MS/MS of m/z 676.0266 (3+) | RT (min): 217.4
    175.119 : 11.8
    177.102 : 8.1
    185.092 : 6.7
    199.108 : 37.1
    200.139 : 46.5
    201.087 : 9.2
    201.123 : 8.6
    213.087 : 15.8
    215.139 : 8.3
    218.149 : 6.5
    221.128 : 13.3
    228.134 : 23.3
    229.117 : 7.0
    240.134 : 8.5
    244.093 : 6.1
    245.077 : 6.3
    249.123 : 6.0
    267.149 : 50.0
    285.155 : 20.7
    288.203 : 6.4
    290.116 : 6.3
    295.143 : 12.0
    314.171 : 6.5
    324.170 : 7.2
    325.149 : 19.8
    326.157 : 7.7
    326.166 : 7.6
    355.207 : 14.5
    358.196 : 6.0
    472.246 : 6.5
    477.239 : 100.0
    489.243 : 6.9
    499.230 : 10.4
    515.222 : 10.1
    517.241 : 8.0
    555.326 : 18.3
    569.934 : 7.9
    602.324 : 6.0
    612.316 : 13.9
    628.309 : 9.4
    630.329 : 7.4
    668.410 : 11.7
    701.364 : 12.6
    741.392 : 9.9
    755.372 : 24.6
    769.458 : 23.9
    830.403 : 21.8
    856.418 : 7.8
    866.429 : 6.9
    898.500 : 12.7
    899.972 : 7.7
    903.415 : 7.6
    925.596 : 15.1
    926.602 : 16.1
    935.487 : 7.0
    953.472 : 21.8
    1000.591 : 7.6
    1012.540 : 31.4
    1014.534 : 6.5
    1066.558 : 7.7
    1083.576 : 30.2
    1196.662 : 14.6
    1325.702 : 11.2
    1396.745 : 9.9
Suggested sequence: (cam)-VAGMTLAELANETLSLHAK
Est. probability: 90%
Modifications: carbamidomethylation on the N-terminus
Molecular formula: C87H148N24O29S
Calculated monoisotopic mass: 2025.0565 Da
Matched intensity: 51%
Bond coverage: 15 of 18
Observed mass: 2025.058 Da
Order taken from the database: M4-T5, S15-L16, A18-K19
Fragment ions: y2 218.15, y3 355.21, y5 555.33, y6 668.41, y7 769.46, y8 898.50, y9 1012.54, y10 1083.58, y11 1196.66, y12 1325.70, y13 1396.75, y17++ 899.97, y18++ 935.49, b2 228.13, b3 285.16, b5 517.24, b6 630.33, b7 701.36, b8 830.40, b10 1014.53, y2-NH3 201.12, y10-NH3 1066.56, b3-H2O 267.15, b5-H2O 499.23, b6-H2O 612.32, a2 200.14, internal AE 201.09, internal TL 215.14, internal NE 244.09, internal GMT 290.12, internal LAE 314.17

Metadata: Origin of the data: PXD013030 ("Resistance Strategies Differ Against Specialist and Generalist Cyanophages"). Sample details: organism: Synechococcus; treatment: uninfected. The sample was digested using trypsin. Fragmentation by HCD; spectra measured on Q Exactive.